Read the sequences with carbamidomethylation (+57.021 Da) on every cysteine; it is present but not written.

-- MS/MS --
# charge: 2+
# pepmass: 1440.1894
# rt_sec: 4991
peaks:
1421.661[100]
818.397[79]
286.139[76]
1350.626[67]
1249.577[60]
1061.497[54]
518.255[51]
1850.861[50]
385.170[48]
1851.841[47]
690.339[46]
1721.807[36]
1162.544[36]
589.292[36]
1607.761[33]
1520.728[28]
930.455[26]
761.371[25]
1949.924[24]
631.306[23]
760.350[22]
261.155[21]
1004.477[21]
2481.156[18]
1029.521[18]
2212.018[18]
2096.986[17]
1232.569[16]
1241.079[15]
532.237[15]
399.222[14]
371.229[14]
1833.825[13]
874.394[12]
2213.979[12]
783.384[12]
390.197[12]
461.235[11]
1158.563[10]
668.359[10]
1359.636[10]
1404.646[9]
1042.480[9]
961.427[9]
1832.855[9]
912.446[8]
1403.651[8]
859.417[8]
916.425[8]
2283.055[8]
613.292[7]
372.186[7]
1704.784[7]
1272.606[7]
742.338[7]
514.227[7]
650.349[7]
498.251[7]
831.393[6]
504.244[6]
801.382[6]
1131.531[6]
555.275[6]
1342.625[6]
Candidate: AVDLPTADFVENSVATSTGWGATAGAENK
Confidence: confident, 99%
Other possibilities: none in contention
Formula: C124H191N33O46
Calculated monoisotopic mass: 2878.3621 Da
Error: +0.7 ppm
Intensity explained: 85%
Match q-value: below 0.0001
From protein: Peptidase S1 domain-containing protein (100114610, A0A7M7IQW6)
Position in protein: 140-168
Species: Nasonia vitripennis
Precursor neutral mass: 2878.364 Da
Residues the ladder does not order: A1-D3, P5-T6, N28-K29
Labelled peaks:
y15 1421.661
y9 818.397
b3 286.139
y14 1350.626
y13 1249.577
y11 1061.497
y5 518.255
y19 1850.861
internal PTAD 385.170
y7 690.339
y18 1721.807
y12 1162.544
y6 589.292
y17 1607.761
y16 1520.728
b9 930.455
y8 761.371
y20 1949.924
internal PTADFV 631.306
y2 261.155
y10 1004.477
y25 2481.156
b10 1029.521
y22 2212.018
y21 2096.986
y25(2+) 1241.079
internal PTADF 532.237
b4 399.222
a4 371.229
y19-17 1833.825
b8 783.384
y3 390.197
y4 461.235
b11 1158.563
b7 668.359
b13 1359.636
y15-18 isotope 1404.646
b9-18 912.446
y15-18 1403.651
y23 2283.055
y3-18 372.186
y18-17 1704.784
b12 1272.606
b7-18 650.349

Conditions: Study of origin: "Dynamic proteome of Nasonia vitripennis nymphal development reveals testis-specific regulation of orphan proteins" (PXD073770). The sample originates from Nasonia vitripennis. Protease: trypsin. The experiment used Q Exactive HF as its mass spectrometer.